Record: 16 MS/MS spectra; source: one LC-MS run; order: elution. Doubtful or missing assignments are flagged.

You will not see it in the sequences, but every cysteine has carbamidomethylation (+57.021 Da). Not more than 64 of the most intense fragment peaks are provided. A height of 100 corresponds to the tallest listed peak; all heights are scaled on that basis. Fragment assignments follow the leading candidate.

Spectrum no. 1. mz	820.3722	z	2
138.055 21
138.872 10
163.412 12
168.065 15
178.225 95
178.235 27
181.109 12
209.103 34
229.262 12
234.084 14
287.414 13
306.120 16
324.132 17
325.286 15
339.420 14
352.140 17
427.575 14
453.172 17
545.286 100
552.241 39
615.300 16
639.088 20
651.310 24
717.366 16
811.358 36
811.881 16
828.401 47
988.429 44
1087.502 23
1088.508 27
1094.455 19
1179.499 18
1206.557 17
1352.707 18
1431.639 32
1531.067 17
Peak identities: 181.11 -> a2, 209.10 -> b2, 306.12 -> b3-H2O, 324.13 -> b3, 453.17 -> b4, 545.29 -> y4, 552.24 -> b5, 651.31 -> b6, 811.36 -> precursor-NH3^2+, 828.40 -> y7, 988.43 -> y8, 1087.50 -> y9, 1088.51 -> y9 M+1, 1094.46 -> b10
Matches:
1) HADEVVCPADPCLR picked at isotope +1 99%
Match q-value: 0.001

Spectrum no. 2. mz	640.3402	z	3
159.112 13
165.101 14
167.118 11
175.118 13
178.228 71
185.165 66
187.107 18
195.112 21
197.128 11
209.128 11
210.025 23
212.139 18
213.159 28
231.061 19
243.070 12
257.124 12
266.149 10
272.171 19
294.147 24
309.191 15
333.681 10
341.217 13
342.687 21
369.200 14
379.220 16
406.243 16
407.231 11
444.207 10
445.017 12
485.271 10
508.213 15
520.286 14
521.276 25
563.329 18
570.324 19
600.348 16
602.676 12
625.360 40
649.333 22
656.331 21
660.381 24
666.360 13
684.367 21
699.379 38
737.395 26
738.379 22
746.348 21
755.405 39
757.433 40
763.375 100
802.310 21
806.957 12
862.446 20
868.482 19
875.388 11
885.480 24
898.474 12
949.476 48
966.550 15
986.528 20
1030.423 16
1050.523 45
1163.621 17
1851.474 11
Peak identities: 159.11 -> int. SV-CO, 185.17 -> a2, 187.11 -> int. SV, 213.16 -> b2, 257.12 -> int. QQ, 294.15 -> y2, 341.22 -> b3, 407.23 -> y3, 521.28 -> y4, 649.33 -> y5, 666.36 -> b6-H2O, 684.37 -> b6, 699.38 -> y6-CH4SO, 737.40 -> b7-H2O, 738.38 -> b7-NH3, 746.35 -> y6-NH3, 755.41 -> b7, 763.38 -> y6, 862.45 -> y7, 868.48 -> b8, 885.48 -> y8-CH4SO, 949.48 -> y8, 986.53 -> y9-CH4SO, 1050.52 -> y9
Matches:
1) VIQQNTALTSVNQNLM[Oxidation]K picked at isotope +1 99%
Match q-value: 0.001

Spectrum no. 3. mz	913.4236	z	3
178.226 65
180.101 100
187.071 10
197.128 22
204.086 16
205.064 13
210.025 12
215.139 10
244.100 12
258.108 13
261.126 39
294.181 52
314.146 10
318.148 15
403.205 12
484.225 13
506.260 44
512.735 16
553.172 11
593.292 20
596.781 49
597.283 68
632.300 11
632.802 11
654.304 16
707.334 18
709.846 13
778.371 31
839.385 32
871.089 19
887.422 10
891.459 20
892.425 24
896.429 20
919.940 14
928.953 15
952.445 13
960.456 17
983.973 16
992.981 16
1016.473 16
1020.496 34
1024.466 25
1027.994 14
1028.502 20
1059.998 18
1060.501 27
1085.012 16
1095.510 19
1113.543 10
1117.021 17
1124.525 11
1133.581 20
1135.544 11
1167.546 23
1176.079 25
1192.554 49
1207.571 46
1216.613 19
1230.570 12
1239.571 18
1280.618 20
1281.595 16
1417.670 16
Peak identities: 197.13 -> b2-CH4SO, 261.13 -> b2, 294.18 -> y2, 314.15 -> int. NAQ, 318.15 -> b3, 506.26 -> y4, 593.29 -> y5, 707.33 -> y6, 778.37 -> y7, 887.42 -> y15-H2O^2+, 891.46 -> y8, 896.43 -> y15^2+, 960.46 -> y16^2+, 1016.47 -> b18^2+, 1020.50 -> y9, 1060.00 -> y18^2+, 1060.50 -> y18^2+ M+1, 1133.58 -> y10, 1167.55 -> y20^2+, 1230.57 -> y22-H2O^2+, 1239.57 -> y22^2+
Matches:
1) LM[Oxidation]GSTNAQQMNLHM[Dioxidation]IEIANSPDFK 60%
2) LM[Oxidation]GSTNAQQM[Dioxidation]NLHMIEIANSPDFK 25%
Positional isomers that this scan does not fully resolve.

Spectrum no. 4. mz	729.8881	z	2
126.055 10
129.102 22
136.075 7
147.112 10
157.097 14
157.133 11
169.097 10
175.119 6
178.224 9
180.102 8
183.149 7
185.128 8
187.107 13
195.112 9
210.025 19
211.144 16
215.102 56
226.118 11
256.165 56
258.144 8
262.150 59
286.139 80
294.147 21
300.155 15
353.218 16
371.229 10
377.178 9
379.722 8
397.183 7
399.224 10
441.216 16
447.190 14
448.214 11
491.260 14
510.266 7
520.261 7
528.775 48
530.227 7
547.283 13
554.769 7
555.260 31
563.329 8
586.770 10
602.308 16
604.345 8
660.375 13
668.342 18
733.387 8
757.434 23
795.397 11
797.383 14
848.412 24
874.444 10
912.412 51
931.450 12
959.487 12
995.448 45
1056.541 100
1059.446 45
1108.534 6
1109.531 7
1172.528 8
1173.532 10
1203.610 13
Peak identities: 129.10 -> a2, 157.10 -> b2, 175.12 -> y1, 256.17 -> b3, 520.26 -> y10-NH3^2+, 528.78 -> y10^2+, 602.31 -> y11^2+, 668.34 -> b7-NH3, 797.38 -> b8-NH3, 959.49 -> y9, 1056.54 -> y10, 1203.61 -> y11
Matches:
1) GVVFPANQ[Deamidated]IAANTR 40%
2) GVVFPAN[Deamidated]QIAANTR 25%
Positional isomers that this scan does not fully resolve.

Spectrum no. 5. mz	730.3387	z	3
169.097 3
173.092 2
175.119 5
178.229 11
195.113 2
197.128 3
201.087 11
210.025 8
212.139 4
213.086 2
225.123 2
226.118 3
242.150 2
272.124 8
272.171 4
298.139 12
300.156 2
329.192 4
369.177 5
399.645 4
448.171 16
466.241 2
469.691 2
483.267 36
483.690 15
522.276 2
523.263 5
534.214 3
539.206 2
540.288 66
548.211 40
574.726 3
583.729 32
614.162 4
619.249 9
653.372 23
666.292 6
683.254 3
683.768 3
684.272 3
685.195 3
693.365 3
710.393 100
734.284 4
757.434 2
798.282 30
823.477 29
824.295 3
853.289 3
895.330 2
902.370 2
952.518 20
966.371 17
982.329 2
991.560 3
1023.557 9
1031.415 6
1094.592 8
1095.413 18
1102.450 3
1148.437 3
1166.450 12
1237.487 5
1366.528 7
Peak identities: 169.10 -> int. PA, 173.09 -> int. AE-CO, 175.12 -> y1, 201.09 -> int. AE, 213.09 -> int. DP, 242.15 -> b3, 272.12 -> int. AEA, 272.17 -> y2, 298.14 -> int. PAE, 300.16 -> int. ELG, 329.19 -> y3, 369.18 -> int. PAEA, 466.24 -> y5-NH3, 483.27 -> y5, 523.26 -> y6-NH3, 540.29 -> y6, 653.37 -> y7, 683.25 -> b6, 693.37 -> y8-NH3, 710.39 -> y8, 734.28 -> b7-CH4SO, 798.28 -> b7, 823.48 -> y9, 895.33 -> b8, 902.37 -> b9-CH4SO, 952.52 -> y10, 966.37 -> b9, 1023.56 -> y11, 1031.42 -> b10-CH4SO, 1094.59 -> y12, 1095.41 -> b10, 1102.45 -> b11-CH4SO, 1148.44 -> b11-H2O, 1166.45 -> b11, 1237.49 -> b12, 1366.53 -> b13
Matches:
1) LAGMM[Dioxidation]M[Oxidation]DPAEAAELGLGPGGPR 35%
2) LAGM[Oxidation]M[Dioxidation]MDPAEAAELGLGPGGPR 30%
3) LAGM[Oxidation]MM[Dioxidation]DPAEAAELGLGPGGPR 25%
Positional isomers that this scan does not fully resolve.
Source protein: Chitin-binding type-4 domain-containing protein (A0A8W8P0S3)

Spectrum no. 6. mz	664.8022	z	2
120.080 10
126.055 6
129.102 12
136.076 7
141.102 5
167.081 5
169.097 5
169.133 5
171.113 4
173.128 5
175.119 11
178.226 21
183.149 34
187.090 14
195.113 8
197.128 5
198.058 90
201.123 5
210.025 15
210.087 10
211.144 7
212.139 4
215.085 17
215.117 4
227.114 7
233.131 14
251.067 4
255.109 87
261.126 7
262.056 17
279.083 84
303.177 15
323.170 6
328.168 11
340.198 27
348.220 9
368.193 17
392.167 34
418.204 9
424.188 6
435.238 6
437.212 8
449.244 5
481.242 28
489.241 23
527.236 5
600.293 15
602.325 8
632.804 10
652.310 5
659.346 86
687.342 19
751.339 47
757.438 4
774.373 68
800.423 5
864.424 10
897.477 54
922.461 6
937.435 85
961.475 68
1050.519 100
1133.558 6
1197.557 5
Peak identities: 136.08 -> Y immonium, 215.09 -> b2-CH4SO, 279.08 -> b2, 303.18 -> y2, 328.17 -> b3-CH4SO, 392.17 -> b3, 418.20 -> y3, 424.19 -> int. M[Oxidation]LY, 489.24 -> y4, 602.33 -> y5, 632.80 -> precursor-CH4SO^2+, 659.35 -> y6, 774.37 -> y7, 937.44 -> y8, 1050.52 -> y9, 1133.56 -> y10-CH4SO, 1197.56 -> y10
Matches:
1) MM[Oxidation]LYDGLADRQ 95%
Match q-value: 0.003 | Source protein: Uncharacterized protein (A0A8W8KXV6)

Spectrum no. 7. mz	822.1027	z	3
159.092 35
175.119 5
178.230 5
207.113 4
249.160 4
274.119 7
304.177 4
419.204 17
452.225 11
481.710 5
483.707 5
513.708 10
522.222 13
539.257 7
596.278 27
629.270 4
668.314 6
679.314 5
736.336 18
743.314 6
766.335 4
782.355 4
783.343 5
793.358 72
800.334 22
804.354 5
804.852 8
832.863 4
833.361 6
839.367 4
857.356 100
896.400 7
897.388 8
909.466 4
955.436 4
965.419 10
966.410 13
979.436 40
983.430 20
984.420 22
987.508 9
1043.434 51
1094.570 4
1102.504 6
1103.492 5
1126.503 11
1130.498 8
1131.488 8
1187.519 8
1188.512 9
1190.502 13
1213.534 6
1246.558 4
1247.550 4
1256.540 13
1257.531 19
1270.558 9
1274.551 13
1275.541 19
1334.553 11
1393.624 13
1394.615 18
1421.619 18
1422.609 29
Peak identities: none made
Matches: not identified

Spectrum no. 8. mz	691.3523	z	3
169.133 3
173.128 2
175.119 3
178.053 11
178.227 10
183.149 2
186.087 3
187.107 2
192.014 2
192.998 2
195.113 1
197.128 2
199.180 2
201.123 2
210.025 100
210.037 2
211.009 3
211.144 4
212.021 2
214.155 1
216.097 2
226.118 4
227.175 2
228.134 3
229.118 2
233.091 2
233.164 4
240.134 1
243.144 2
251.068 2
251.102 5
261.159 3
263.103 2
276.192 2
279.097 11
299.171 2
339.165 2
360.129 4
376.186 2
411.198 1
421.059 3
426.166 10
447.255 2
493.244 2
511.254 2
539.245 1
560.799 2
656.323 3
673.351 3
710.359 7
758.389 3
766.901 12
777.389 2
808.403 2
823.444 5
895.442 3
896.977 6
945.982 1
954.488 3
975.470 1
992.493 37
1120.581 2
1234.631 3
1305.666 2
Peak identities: 175.12 -> y1, 251.10 -> a2, 279.10 -> b2, 299.17 -> int. LNA, 376.19 -> int. DFI, 426.17 -> b3, 511.25 -> a4, 539.25 -> b4, 560.80 -> y9^2+, 710.36 -> y12^2+, 758.39 -> y13-NH3^2+, 766.90 -> y13^2+, 808.40 -> y6, 823.44 -> y14^2+, 895.44 -> y7, 896.98 -> y15^2+, 945.98 -> y16-NH3^2+, 954.49 -> y16^2+, 975.47 -> y8-NH3, 992.49 -> y8, 1120.58 -> y9, 1234.63 -> y10, 1305.67 -> y11
Matches:
1) YDFILNANKPSGNYWIR picked at isotope +1 99%
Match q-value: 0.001

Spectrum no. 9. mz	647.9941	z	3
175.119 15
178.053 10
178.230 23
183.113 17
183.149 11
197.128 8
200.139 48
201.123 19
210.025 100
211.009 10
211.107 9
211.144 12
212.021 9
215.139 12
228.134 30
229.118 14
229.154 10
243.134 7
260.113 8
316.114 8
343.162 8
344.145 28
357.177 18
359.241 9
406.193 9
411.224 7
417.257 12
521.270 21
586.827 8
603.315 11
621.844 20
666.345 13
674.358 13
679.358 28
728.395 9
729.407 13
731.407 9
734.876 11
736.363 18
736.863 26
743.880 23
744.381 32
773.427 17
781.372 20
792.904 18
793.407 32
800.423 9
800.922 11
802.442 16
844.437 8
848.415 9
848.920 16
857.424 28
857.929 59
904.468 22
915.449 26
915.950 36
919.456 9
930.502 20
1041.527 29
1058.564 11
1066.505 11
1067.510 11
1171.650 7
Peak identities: 175.12 -> y1, 200.14 -> a2, 211.11 -> b2-NH3, 228.13 -> b2, 357.18 -> b3, 417.26 -> y3, 521.27 -> y9^2+, 674.36 -> y6, 736.36 -> y13^2+, 736.86 -> y13^2+ M+1, 773.43 -> y7, 792.90 -> y14^2+, 793.41 -> y14^2+ M+1, 848.42 -> y15-H2O^2+, 848.92 -> y15-H2O^2+ M+1, 857.42 -> y15^2+, 857.93 -> y15^2+ M+1, 904.47 -> y8, 1041.53 -> y9
Matches:
1) NLELGEMIHMVAADKNR picked at isotope +1 99%
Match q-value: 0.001 | Source protein: Uncharacterized protein (A0A8W8I1D4)
Further peaks fit a co-eluting peptide: LNDLEDALQQAKEDLAR (3+, m/z 648.00): 343.16 -> b3, 359.24 -> y3, 603.32 -> y5, 731.41 -> y6, 802.44 -> y7, 930.50 -> y8, 1058.56 -> y9, 1171.65 -> y10

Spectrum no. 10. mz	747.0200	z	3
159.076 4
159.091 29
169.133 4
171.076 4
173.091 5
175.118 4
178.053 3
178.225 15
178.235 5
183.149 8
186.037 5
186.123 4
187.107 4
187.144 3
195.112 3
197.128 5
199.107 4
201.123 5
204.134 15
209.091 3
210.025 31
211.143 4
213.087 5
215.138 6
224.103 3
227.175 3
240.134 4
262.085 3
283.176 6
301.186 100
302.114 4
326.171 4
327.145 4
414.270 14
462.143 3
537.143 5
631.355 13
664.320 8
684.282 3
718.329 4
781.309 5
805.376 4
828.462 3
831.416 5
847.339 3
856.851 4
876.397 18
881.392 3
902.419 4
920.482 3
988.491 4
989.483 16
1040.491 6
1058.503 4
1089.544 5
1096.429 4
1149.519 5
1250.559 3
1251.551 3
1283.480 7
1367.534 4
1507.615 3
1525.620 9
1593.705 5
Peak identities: 159.08 -> b2, 159.09 -> W immonium, 183.15 -> int. IP-CO, 186.12 -> y2-H2O, 187.11 -> y2-NH3, 204.13 -> y2, 211.14 -> int. IP, 213.09 -> int. PD, 227.18 -> int. II, 262.09 -> int. CT, 283.18 -> y3-H2O, 301.19 -> y3, 302.11 -> int. DW, 326.17 -> int. PDI, 327.15 -> b3-H2O, 414.27 -> y4, 462.14 -> int. CDW, 537.14 -> int. CTCD, 664.32 -> b5, 828.46 -> y7, 847.34 -> b13-H2O^2+, 876.40 -> b7, 988.49 -> y8, 989.48 -> b8, 1040.49 -> y16^2+, 1089.54 -> y9, 1149.52 -> b9, 1250.56 -> b10, 1507.62 -> b12-H2O, 1525.62 -> b12
Matches:
1) GTWYRPDICTCDWIIPGK picked at isotope +1 99%
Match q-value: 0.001

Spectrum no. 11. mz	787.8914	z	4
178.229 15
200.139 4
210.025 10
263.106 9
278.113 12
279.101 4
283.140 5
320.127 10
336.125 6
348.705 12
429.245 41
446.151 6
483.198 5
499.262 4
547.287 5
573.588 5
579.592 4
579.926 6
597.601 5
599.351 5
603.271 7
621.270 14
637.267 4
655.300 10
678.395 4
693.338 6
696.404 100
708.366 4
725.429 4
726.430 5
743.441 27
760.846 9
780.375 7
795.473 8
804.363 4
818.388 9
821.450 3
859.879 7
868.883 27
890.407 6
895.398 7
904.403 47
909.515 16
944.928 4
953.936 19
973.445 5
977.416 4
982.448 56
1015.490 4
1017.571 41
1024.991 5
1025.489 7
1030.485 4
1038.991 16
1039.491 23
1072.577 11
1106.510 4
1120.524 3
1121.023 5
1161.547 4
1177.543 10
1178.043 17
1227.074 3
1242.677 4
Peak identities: 278.11 -> int. YN, 283.14 -> int. PGQ, 348.71 -> y7^2+, 429.25 -> y4, 499.26 -> b4, 579.59 -> b15^3+, 579.93 -> b15^3+ M+1, 599.35 -> y6, 603.27 -> b16^3+, 655.30 -> b18^3+, 693.34 -> b6, 696.40 -> y7, 760.85 -> b13^2+, 780.38 -> b7, 795.47 -> y8, 804.36 -> b14^2+, 818.39 -> b22^3+, 859.88 -> b15-H2O^2+, 868.88 -> b15^2+, 895.40 -> b16-H2O^2+, 904.40 -> b16^2+, 909.52 -> y9, 944.93 -> b17-H2O^2+, 953.94 -> b17^2+, 973.45 -> b18-H2O^2+, 982.45 -> b18^2+, 1030.49 -> b19-NH3^2+, 1038.99 -> b19^2+, 1039.49 -> b19^2+ M+1, 1072.58 -> y10, 1120.52 -> b20^2+, 1121.02 -> b20^2+ M+1, 1161.55 -> b10, 1177.54 -> b21^2+, 1178.04 -> b21^2+ M+1, 1227.07 -> b22^2+, 1242.68 -> y12
Matches:
1) IRNN[Deamidated]GHSPHFETESEAVGLYNVPGLPGQK 85%
2) IRN[Deamidated]NGHSPHFETESEAVGLYNVPGLPGQK 15%
Positional isomers that this scan does not fully resolve.

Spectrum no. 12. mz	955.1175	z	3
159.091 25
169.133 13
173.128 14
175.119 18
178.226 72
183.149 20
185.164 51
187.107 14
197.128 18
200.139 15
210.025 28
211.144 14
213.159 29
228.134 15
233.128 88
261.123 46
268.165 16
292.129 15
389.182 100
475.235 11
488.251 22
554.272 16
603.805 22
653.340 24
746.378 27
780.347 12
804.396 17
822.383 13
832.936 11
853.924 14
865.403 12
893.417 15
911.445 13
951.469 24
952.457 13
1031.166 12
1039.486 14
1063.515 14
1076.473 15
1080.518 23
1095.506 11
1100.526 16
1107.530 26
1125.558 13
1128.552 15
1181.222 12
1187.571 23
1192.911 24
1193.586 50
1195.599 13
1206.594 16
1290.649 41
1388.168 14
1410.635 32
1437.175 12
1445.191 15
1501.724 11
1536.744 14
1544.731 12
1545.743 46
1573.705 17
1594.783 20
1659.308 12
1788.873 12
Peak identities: 175.12 -> y1, 804.40 -> y6, 951.47 -> y7, 1039.49 -> b9, 1080.52 -> y8, 1193.59 -> y9, 1290.65 -> y10, 1410.64 -> b12, 1573.71 -> b13
Matches:
1) TSVSTYREDLEEYPLQ[Deamidated]FENLCLR 85%
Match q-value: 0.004 | Source protein: Carbonic anhydrase (CGI_10001795, K1QM00)

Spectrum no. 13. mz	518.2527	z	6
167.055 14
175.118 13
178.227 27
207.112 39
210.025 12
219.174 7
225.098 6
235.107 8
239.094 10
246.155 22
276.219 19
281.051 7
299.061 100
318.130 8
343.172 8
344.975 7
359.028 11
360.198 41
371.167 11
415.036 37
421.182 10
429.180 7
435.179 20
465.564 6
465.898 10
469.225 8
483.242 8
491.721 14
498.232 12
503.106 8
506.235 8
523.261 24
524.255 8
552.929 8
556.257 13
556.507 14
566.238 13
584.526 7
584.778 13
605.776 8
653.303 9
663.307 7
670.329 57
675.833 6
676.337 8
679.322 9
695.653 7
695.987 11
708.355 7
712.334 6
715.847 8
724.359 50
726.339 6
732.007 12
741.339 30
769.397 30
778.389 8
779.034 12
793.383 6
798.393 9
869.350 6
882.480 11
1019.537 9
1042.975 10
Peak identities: 175.12 -> y1, 207.11 -> a2, 225.10 -> int. SH, 235.11 -> b2, 246.16 -> y2, 343.17 -> y3-NH3, 360.20 -> y3, 429.18 -> int. PMEA, 435.18 -> b8^2+, 483.24 -> y12^3+, 491.72 -> b9^2+, 506.24 -> y4-NH3, 523.26 -> y4, 552.93 -> b15^3+, 566.24 -> int. PMEAH, 605.78 -> b11^2+, 653.30 -> y5-NH3, 670.33 -> y5, 675.83 -> y11^2+, 676.34 -> y11^2+ M+1, 679.32 -> int. PMEAHL, 695.65 -> b19^3+, 695.99 -> b19^3+ M+1, 715.85 -> y12-NH3^2+, 724.36 -> y12^2+, 741.34 -> b20^3+, 769.40 -> y6, 779.03 -> b21^3+, 869.35 -> b8, 882.48 -> y7, 1019.54 -> y8, 1042.98 -> b19^2+
Matches:
1) SFSHGSEHLIDGNKFPMEAHLVFYNAR picked at isotope +1 99%
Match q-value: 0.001

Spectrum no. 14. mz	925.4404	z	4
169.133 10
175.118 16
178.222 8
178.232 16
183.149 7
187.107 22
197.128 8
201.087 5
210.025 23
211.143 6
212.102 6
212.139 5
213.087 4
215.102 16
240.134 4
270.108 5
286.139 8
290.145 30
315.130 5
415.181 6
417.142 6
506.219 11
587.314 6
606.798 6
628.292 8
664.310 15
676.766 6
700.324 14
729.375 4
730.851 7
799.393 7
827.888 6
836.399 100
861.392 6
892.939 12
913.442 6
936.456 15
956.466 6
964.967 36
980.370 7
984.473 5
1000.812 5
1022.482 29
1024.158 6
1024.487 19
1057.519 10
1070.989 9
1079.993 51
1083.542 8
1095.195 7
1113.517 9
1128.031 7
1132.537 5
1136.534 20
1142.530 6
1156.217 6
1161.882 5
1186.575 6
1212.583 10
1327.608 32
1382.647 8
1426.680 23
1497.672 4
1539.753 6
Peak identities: 175.12 -> y1, 183.15 -> int. LP-CO, 187.11 -> a2, 201.09 -> int. AE, 211.14 -> int. LP, 212.10 -> int. PN, 215.10 -> b2, 286.14 -> b3, 290.15 -> y2, 315.13 -> int. AEN, 415.18 -> b4, 506.22 -> y4, 606.80 -> b11^2+, 628.29 -> b6, 664.31 -> b12^2+, 730.85 -> y13^2+, 836.40 -> y15^2+, 892.94 -> y16^2+, 936.46 -> y17^2+, 964.97 -> y18^2+, 984.47 -> b9, 1022.48 -> y19^2+, 1024.16 -> y28^3+, 1024.49 -> y28^3+ M+1, 1070.99 -> y20-H2O^2+, 1079.99 -> y20^2+, 1083.54 -> b10, 1095.20 -> y30^3+, 1128.03 -> y21-NH3^2+, 1136.53 -> y21^2+, 1161.88 -> y32^3+, 1212.58 -> b11, 1327.61 -> b12, 1426.68 -> b13, 1539.75 -> b14
Matches:
1) DVAENVAERVEDVIDDGSLPNPLLSTDRGDTDDR picked at isotope +1 99%
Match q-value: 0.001 | Source protein: C1q domain-containing protein (A0A8W8L896)

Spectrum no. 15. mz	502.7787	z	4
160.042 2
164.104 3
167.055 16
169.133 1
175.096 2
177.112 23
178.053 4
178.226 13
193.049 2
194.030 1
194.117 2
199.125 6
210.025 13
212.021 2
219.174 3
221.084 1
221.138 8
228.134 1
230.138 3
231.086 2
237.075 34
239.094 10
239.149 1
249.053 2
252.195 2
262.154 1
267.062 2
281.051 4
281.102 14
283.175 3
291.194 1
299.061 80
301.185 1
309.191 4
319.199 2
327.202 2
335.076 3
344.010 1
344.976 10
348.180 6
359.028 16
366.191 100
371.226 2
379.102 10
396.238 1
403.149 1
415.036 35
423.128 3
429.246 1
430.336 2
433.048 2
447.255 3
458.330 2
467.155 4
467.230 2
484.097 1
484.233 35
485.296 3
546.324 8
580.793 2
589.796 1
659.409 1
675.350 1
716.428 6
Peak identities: 301.19 -> y3-H2O, 319.20 -> y3, 429.25 -> y4-H2O, 447.26 -> y4, 546.32 -> y5, 580.79 -> b10-H2O^2+, 589.80 -> b10^2+, 659.41 -> y6, 716.43 -> y7
Matches:
1) KKDFENLMTALGLVQTAK picked at isotope +1 90%
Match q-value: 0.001

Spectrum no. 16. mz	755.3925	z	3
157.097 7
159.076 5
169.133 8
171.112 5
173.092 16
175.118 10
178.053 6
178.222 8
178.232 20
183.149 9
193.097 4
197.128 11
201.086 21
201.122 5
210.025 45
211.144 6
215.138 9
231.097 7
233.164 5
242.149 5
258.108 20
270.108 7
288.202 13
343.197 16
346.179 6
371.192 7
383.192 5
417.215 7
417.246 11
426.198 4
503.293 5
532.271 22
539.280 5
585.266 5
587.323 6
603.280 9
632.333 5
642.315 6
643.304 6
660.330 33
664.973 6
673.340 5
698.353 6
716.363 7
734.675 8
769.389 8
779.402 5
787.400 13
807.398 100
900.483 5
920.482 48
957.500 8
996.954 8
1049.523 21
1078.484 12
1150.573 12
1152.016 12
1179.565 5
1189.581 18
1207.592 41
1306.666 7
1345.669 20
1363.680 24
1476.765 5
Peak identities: 157.10 -> int. GV, 159.08 -> int. GT, 171.11 -> int. GI, 173.09 -> a2, 175.12 -> y1, 197.13 -> int. IT-H2O, 201.09 -> b2, 215.14 -> int. IT, 231.10 -> int. TE, 242.15 -> int. AIG, 258.11 -> b3, 288.20 -> y2, 343.20 -> a4, 346.18 -> int. ITM, 371.19 -> b4, 417.22 -> int. TMIA, 417.25 -> y3, 532.27 -> y4, 585.27 -> b6-H2O, 603.28 -> b6, 642.32 -> y5-H2O, 643.30 -> y5-NH3, 660.33 -> y5, 673.34 -> y12-H2O^2+, 698.35 -> b7-H2O, 716.36 -> b7, 769.39 -> b8-H2O, 787.40 -> b8, 807.40 -> y6, 900.48 -> b9, 920.48 -> y7, 957.50 -> b10, 1049.52 -> y8, 1150.57 -> y9, 1189.58 -> y10-H2O, 1207.59 -> y10, 1306.67 -> y11, 1345.67 -> y12-H2O, 1363.68 -> y12, 1476.77 -> y13
Matches:
1) AEGITMIAIGVGTEIFQDELR picked at isotope +1 99%
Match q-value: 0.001

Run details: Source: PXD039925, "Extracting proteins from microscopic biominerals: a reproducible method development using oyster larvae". Sample: Magallana hongkongensis. Conditions of this sample: material: larval shell; time: larva. The peptides result from digestion with trypsin. Tandem mass spectra were obtained on Orbitrap Fusion Lumos by means of HCD fragmentation.